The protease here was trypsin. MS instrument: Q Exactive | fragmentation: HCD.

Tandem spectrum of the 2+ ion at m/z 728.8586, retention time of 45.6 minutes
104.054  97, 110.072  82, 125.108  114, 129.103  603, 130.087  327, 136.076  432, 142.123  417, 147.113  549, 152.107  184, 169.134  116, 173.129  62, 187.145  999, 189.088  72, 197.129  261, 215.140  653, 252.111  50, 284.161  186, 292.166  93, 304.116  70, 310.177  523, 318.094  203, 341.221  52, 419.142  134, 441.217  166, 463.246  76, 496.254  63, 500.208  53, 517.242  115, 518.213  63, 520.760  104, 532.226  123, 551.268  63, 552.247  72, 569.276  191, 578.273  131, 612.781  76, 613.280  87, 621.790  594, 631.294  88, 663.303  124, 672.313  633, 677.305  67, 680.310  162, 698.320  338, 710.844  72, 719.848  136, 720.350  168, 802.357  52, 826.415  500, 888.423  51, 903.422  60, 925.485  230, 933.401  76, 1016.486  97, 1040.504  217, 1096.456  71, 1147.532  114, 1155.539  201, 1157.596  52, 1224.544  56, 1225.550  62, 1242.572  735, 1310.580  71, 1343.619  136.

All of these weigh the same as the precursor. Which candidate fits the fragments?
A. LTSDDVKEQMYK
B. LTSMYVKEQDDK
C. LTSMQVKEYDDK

A; LTSDDVKEQMYK. Matches (b and y ions) = 21 for A, 9 for B and 9 for C.

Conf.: confident
Marked peaks:
imm M	104.05
y1-H2O+	129.10
y1-NH3+	130.09
imm Y	136.08
y1+	147.11
a2+	187.15
internal TS	189.09
b2-H2O+	197.13
b2+	215.14
b3-H2O+	284.16
y2-H2O+	292.17
internal TSD	304.12
y2+	310.18
internal SDD	318.09
internal TSDD	419.14
y3+	441.22
y7++	463.25
internal KEQM	517.24
y8++	520.76
b5+	532.23
y4-H2O+	551.27
y4-NH3+	552.25
y4+	569.28
y9++	578.27
y10-H2O++	612.78
b6-H2O+	613.28
y10++	621.79
b6+	631.29
y11-H2O++	663.30
y11++	672.31
y5-H2O+	680.31
y5+	698.32
precursor-H2O++	719.85
precursor-H2O++ 13C	720.35
y6+	826.42
y7+	925.49
b9+	1016.49
y8+	1040.50
b10+	1147.53
y9+	1155.54
y10-NH3+	1225.55
y10+	1242.57
y11+	1343.62